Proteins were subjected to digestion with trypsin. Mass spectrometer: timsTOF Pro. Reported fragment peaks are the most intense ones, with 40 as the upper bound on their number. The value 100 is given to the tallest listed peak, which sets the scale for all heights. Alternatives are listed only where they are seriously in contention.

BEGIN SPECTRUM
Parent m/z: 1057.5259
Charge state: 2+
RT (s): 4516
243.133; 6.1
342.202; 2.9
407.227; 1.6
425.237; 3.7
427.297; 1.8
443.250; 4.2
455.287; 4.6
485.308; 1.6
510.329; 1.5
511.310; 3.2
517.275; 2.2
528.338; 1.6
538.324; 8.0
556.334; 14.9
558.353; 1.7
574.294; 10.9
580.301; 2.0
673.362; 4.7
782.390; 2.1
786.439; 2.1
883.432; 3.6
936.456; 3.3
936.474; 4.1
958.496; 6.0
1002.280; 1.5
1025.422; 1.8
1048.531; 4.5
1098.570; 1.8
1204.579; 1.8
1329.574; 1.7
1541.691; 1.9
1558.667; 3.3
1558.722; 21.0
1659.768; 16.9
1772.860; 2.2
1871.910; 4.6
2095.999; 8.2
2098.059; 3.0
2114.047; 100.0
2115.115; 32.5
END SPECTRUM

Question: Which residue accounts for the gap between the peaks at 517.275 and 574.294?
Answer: The observed gap, 57.019, agrees with the residue mass of glycine (G), 57.021.

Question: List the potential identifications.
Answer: {"IEVITPEENMGDIVGDLNR": "99%"}

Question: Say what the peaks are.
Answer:
517.28	y_4
574.29	y_5
673.36	y_6
786.44	y_7
958.50	y_9
1558.72	y_14
1659.77	y_15
1772.86	y_16
1871.91	y_17
936.46	y_17^2
243.13	b_2
342.20	b_3
455.29	b_4
556.33	b_5
1541.69	y_14-NH3
538.32	b_5-H2O
528.34	a_5
1048.53	precursor-H2O^2
2114.05	precursor
443.25	int EVIT

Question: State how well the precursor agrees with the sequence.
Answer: Expected m/z 1057.5253; deviation +0.5 ppm.